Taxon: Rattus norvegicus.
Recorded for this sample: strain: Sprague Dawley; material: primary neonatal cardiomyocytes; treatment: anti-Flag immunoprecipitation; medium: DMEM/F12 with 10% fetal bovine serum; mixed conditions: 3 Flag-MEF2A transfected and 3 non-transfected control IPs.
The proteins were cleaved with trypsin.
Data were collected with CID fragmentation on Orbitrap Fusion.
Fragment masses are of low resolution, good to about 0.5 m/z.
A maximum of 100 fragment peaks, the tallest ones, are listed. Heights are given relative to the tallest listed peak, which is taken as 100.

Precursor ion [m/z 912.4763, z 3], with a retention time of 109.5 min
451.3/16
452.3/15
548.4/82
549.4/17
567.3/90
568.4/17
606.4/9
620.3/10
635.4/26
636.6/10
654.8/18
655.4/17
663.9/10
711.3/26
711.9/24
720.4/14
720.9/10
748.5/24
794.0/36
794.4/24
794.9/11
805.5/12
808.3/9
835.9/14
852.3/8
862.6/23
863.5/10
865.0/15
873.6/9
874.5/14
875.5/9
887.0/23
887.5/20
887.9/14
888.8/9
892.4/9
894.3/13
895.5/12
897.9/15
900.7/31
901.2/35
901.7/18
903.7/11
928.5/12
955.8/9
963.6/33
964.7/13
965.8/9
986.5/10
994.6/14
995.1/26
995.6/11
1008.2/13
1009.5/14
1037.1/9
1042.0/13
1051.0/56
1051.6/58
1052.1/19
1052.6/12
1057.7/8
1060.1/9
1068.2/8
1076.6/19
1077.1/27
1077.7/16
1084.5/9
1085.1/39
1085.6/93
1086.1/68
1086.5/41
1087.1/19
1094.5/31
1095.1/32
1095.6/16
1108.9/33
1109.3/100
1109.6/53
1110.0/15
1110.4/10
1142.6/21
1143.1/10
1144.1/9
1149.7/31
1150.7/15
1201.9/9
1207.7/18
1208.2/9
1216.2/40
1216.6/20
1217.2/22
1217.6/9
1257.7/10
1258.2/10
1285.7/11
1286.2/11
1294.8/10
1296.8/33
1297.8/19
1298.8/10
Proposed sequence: (itraq8)-FN(deam)GGGHINHSIFWTNLSPK(itraq8)
Probability correct: 98%
Organism: Rattus norvegicus
Measured neutral mass: 2734.407 Da
Order taken from the database: G3-I7, N8-H9
Identified fragments:
mz,ion
567.3,b_2
548.4,y_2
1051.0,b_16++
1085.1,y_17++
794.0,b_12++
1296.8,y_8
963.6,y_6
1094.5,b_17++
1149.7,y_7
635.4,y_3
748.5,y_4
862.6,y_5
887.0,b_13++
1142.6,y_18++
1297.8,y_8 iso1
568.4,b_2 iso1
451.3,y_1
1150.7,y_7 iso1
720.4,b_11++ or b_5-H2O
874.5,y_12++
994.6,b_15++
964.7,y_6 iso1
663.9,b_10++
620.3,b_9++
863.5,y_5 iso1
636.6,y_3 iso1
606.4,b_3-H2O
1084.5,b_8-H2O